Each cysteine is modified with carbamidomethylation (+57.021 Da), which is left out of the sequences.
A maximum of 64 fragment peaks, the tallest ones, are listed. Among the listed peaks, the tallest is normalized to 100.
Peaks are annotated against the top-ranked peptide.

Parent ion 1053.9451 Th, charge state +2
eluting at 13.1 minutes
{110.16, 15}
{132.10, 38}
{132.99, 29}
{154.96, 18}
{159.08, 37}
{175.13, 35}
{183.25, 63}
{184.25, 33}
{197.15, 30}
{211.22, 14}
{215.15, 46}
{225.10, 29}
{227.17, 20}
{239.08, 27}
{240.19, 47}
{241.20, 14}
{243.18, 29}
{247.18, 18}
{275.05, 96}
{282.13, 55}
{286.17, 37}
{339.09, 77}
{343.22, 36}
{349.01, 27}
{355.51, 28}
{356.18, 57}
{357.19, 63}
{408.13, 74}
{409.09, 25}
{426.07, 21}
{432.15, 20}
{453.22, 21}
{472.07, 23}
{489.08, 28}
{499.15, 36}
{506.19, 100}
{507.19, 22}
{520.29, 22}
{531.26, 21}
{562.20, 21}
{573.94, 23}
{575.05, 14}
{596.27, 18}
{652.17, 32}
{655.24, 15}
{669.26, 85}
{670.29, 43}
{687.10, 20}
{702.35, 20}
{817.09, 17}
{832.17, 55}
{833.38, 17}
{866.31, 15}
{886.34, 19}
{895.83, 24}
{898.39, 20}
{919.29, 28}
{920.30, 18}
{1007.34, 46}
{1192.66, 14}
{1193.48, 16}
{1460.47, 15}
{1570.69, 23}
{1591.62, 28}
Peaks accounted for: immonium W at 159.08 | y1 at 175.13 | a2 at 215.15 | b2-18 at 225.10 | b2 at 243.18 | b3-18 at 282.13 | b4-18 at 339.09 | b4 at 357.19 | y3-17 at 432.15 | y4-17 or a5 at 489.08 | b5-18 at 499.15 | y4 at 506.19 | y4 M+1 at 507.19 | y5 at 669.26 | y5 M+1 at 670.29 | b7-18 at 687.10 | y6 at 832.17 | y7 at 919.29 | y7 M+1 at 920.30 | y9 at 1192.66
Suggested sequence: ELGGCMGPIWSSYYGNCR
Confidence in the match: 90%
Alternative assignments: none in contention
Formula: C90H131N25O28S3 | Precursor error: -0.0 ppm | Intensity explained: 40% | Bonds covered: 8 of 17 | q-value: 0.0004 | Measured neutral mass: 2105.876 Da | Stretches of unproven order: E1-L2, C5-I9, W10-S11, G15-C17

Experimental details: Protease for the digest: trypsin. The instrument was Orbitrap Fusion Lumos. Expect fragment mass errors of up to 0.5 m/z.